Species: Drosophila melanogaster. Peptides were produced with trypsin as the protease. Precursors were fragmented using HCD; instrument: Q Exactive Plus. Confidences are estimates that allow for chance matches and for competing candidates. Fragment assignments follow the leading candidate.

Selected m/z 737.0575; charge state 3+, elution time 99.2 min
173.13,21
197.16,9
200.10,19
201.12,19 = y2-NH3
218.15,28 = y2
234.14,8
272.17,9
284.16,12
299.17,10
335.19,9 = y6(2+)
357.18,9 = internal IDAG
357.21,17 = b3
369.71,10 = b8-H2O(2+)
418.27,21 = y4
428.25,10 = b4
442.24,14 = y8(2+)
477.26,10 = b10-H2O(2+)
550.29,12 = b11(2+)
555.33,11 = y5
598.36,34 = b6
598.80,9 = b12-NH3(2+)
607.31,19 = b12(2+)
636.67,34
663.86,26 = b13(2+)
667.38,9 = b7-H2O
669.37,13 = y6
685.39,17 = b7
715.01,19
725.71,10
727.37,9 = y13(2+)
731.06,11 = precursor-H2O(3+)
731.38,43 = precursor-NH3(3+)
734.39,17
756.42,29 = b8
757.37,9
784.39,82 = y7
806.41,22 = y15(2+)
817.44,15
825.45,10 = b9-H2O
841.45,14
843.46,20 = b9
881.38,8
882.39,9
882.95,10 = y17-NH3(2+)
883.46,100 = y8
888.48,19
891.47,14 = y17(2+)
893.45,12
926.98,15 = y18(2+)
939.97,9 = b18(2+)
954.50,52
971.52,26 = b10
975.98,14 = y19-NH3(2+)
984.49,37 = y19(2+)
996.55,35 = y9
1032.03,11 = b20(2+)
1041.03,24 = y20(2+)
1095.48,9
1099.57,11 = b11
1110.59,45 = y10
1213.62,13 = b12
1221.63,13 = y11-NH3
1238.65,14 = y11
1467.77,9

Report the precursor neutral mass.
The expression (m/z − 1.00728) × 3 evaluates to 2208.151 Da.

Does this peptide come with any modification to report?
None.

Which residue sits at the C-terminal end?
Residue: lysine (K).

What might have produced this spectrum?
KIDAGLSASQQNLVDNHSIAK (almost certain)

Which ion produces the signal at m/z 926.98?
The ion at m/z 926.98 is y18(2+), corresponding to the last 18 residues (AGLSASQQNLVDNHSIAK), charge 2+.